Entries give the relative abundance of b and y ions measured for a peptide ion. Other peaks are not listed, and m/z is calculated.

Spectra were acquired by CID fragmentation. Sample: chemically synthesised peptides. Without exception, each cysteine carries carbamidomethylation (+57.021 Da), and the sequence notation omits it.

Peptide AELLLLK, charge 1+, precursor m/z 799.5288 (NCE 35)
260.197	60	y2
314.171	460	b3
373.281	260	y3
427.255	709	b4
486.365	150	y4
540.339	999	b5
599.449	609	y5
653.423	350	b6
728.492	20	y6

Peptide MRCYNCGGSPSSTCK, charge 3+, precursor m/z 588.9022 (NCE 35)
288.149	20	b2
306.125	10	b4++
307.143	20	y2
340.158	270	y6++
363.147	40	b5++
383.674	40	y7++
408.191	20	y3
412.184	30	y8++
440.695	20	y9++
443.162	90	b6++
471.673	50	b7++
495.223	40	y4
500.183	30	b8++
520.710	40	y10++
543.699	240	b9++
577.732	50	y11++
582.255	999	y5
611.243	30	b4
635.742	20	b11++
659.264	20	y12++
679.308	450	y6
725.286	80	b5
729.782	30	b13++
739.279	20	y13++
766.340	80	y7
809.797	60	b14++
823.361	40	y8
880.383	50	y9
885.316	20	b6
942.338	20	b7
999.359	20	b8
1086.391	80	b9

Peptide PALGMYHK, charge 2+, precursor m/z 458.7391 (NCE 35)
147.113	60	y1
169.097	440	b2
282.181	180	b3
284.172	50	y2
339.203	40	b4
374.694	80	y6++
385.686	70	b7++
410.213	90	y7++
447.235	90	y3
470.243	40	b5
578.276	70	y4
633.307	70	b6
635.297	599	y5
748.381	999	y6
770.365	300	b7
819.418	290	y7

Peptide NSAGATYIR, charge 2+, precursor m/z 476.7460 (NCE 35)
175.119	40	y1
202.082	410	b2
273.119	310	b3
276.661	20	y4++
288.203	60	y2
312.179	30	y5++
330.141	80	b4
376.208	30	y7++
401.178	130	b5
419.725	80	y8++
451.266	210	y3
502.226	40	b6
552.314	380	y4
623.351	170	y5
665.289	20	b7
680.373	999	y6
751.410	549	y7
778.373	20	b8
838.442	10	y8

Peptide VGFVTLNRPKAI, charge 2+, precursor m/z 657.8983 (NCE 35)
203.139	10	y2
304.166	290	b3
331.234	30	y3
403.234	140	b4
406.261	30	y7++
428.287	260	y4
444.259	10	b8++
456.785	310	y8++
492.785	20	b9++
504.282	40	b5
506.319	280	y9++
556.832	190	b10++
579.853	410	y10++
584.388	290	y5
592.351	999	b11++
608.364	290	y11++
617.366	80	b6
698.431	559	y6
731.409	40	b7
811.515	420	y7
887.510	440	b8
912.562	989	y8
1011.631	160	y9
1112.657	50	b10

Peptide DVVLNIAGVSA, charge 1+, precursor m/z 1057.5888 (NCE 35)
631.341	10	y7
654.382	50	b6
725.419	50	b7
744.425	20	y8
782.441	70	b8
843.493	10	y9
881.509	999	b9
968.541	320	b10

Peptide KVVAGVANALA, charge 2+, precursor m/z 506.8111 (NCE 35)
203.139	70	y2
228.171	30	b2
274.176	20	y3
313.205	20	b7++
327.239	150	b3
370.227	110	b8++
388.219	40	y4
398.276	100	b4
405.745	549	b9++
455.298	50	b5
459.256	230	y5
462.287	999	b10++
554.366	370	b6
558.325	30	y6
615.346	70	y7
625.403	80	b7
686.383	180	y8
739.446	70	b8
785.452	30	y9
810.483	569	b9
923.567	40	b10

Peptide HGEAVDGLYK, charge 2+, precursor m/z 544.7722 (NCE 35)
195.088	280	b2
247.622	20	b5++
310.176	330	y2
324.130	130	b3
333.646	20	b7++
395.167	100	b4
423.260	20	y3
476.243	10	y9++
480.282	919	y4
494.236	140	b5
595.309	150	y5
609.263	699	b6
666.284	160	b7
694.377	160	y6
765.414	430	y7
779.368	649	b8
894.457	460	y8
942.432	410	b9
951.478	999	y9